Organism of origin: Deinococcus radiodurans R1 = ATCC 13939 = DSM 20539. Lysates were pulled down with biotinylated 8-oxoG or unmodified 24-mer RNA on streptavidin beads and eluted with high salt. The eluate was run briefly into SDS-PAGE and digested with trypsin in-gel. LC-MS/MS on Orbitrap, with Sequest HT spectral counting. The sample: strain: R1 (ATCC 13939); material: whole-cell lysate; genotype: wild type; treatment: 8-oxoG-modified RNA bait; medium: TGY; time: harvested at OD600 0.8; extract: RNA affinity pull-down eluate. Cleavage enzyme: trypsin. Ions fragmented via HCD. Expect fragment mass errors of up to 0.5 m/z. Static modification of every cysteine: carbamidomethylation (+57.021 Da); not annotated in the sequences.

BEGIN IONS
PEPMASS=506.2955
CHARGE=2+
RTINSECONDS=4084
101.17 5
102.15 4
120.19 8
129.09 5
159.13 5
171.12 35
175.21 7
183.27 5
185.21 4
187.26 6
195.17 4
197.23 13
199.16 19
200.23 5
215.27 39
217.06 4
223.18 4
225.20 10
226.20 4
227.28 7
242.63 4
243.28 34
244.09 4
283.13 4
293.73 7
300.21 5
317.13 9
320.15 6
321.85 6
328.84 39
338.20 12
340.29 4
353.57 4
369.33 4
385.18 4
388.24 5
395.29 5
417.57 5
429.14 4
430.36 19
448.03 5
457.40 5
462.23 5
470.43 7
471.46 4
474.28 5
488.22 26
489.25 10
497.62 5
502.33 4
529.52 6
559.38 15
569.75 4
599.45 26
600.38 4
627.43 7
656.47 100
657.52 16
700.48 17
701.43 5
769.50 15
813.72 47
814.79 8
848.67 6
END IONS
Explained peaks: 175.21 (y1 +R); 317.13 (y3 +AA); 430.36 (y4 +L); 559.38 (y5 +E); 656.47 (y6 +P); 328.84 (y6 2+); 769.50 (y7 +L); 243.28 (b2 +EL); 300.21 (y3-NH3); 225.20 (b2-H2O); 338.20 (b3-H2O); 215.27 (a2); 657.52 (y6 isotope)
Candidates, best first: {"ELLPELAAR": "99%"}
Molecular formula: C45H78N12O14; Precursor mass error: +0.4 ppm; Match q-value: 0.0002; Precursor neutral mass: 1010.576 Da; Stretches of unproven order: E1-L2